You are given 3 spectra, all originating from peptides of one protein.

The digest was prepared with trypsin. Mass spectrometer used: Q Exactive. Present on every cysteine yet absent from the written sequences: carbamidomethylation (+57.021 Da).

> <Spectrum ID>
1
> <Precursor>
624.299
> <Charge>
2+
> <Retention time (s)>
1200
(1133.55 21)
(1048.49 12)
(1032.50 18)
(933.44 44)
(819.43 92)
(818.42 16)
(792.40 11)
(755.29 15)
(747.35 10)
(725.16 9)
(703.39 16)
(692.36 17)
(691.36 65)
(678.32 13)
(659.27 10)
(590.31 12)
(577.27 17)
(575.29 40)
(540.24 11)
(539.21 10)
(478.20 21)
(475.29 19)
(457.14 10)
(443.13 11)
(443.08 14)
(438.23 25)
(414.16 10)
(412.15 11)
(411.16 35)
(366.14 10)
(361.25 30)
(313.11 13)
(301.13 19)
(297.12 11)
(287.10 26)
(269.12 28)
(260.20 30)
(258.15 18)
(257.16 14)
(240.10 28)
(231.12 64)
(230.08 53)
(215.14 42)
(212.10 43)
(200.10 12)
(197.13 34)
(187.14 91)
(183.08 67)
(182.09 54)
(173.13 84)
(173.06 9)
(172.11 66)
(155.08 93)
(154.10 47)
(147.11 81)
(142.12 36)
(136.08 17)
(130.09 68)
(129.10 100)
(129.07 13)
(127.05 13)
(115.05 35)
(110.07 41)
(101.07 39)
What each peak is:
y1 147.11
y2 260.20
y3 361.25
y4 475.29
y6 691.36
y8 819.43
y11 1048.49
b2 200.10
y1-H2O 129.10
y1-NH3 130.09
b2-H2O 182.09
b2-NH3 183.08
b3-NH3 240.10
b4-NH3 297.12
b5-H2O 411.16
b5-NH3 412.15
b9-H2O 755.29
a1 101.07
a2 172.11
int. GGD 230.08
int. GGDG 287.10
Putative peptide: QAGGDGATDNTLK (very strong)
Probably mixed in: ITVDDKHYQK (2+, m/z 623.83): b2 215.14, y3 438.23, y5 703.39, y6 818.42, y7 933.44

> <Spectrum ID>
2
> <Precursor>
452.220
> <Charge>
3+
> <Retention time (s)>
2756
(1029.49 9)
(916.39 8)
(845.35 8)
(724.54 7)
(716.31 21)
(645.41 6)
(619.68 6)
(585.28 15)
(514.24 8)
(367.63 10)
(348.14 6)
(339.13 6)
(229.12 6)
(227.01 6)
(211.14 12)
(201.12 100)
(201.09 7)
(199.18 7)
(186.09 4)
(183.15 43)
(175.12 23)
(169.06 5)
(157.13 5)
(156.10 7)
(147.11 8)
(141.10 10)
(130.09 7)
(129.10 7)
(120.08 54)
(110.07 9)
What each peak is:
y1 175.12
y4 514.24
y5 585.28
y6 716.31
y7 845.35
y8 916.39
y9 1029.49
b2 229.12
a2 201.12
int. IP-CO 183.15
int. AE 201.09
int. IP 211.14
immonium H 110.07
Putative peptide: DIPLAEMASHDR (very strong)

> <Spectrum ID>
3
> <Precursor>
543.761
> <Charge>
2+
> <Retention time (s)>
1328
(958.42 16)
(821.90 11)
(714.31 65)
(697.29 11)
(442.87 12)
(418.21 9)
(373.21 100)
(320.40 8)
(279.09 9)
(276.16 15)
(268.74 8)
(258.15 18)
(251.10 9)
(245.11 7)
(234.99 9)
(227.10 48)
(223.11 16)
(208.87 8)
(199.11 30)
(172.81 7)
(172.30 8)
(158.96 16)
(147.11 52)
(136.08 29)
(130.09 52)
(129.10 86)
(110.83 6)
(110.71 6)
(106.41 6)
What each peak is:
y1 147.11
y2 276.16
y3 373.21
y8 958.42
b6 714.31
y1-H2O 129.10
y1-NH3 130.09
y2-H2O 258.15
b4-H2O 418.21
b6-NH3 697.29
int. PE-CO 199.11
int. YS-CO 223.11
int. PE 227.10
int. YS 251.10
immonium Y 136.08
Putative peptide: KGYSYDPEK (very strong)

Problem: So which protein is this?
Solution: Solute-binding protein family 5 domain-containing protein (HMPREF9195_01701, A0AA87NNS8, Treponema medium).

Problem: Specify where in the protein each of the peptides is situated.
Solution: QAGGDGATDNTLK (29-41), DIPLAEMASHDR (218-229), KGYSYDPEK (408-416).

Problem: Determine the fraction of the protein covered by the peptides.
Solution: They cover 6% of the protein, 34 of its 613 residues.